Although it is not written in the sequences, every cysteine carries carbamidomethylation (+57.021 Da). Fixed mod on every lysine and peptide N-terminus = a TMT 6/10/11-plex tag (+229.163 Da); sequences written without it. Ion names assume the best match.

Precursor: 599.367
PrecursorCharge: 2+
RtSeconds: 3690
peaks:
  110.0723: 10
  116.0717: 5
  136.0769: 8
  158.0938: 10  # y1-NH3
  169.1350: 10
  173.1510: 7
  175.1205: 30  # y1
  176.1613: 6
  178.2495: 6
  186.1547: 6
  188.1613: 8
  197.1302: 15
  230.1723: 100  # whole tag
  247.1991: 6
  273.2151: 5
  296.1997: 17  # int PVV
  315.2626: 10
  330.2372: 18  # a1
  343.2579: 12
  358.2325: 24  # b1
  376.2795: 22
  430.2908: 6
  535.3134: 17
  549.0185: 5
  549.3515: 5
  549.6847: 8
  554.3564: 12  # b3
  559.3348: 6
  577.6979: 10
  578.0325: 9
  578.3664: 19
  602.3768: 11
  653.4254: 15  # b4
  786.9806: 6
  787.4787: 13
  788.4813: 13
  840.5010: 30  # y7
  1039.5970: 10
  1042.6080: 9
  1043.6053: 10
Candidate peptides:
- QPVVIQER 0.98
Molecular formula: C50[13C]4H93N14[15N]O15
Calculated monoisotopic mass: 1196.7080 Da
Explained intensity: 46%
Cleavages seen: 4 of 7
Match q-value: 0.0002
Taxon: Desulfitobacterium hafniense
Observed mass: 1196.719 Da

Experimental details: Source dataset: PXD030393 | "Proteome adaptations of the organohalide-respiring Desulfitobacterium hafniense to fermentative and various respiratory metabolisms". Biological source: Desulfitobacterium hafniense DCB-2. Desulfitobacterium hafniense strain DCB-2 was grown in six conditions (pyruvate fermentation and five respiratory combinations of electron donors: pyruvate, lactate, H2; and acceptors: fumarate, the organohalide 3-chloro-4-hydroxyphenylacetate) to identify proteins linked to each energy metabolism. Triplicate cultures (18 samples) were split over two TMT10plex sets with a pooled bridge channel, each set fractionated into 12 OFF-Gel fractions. Sample details: strain: DCB-2; material: cells; extract: OFF-Gel peptide fraction; fraction: 07. Digested with trypsin. Data were collected with HCD fragmentation on Orbitrap Fusion Lumos.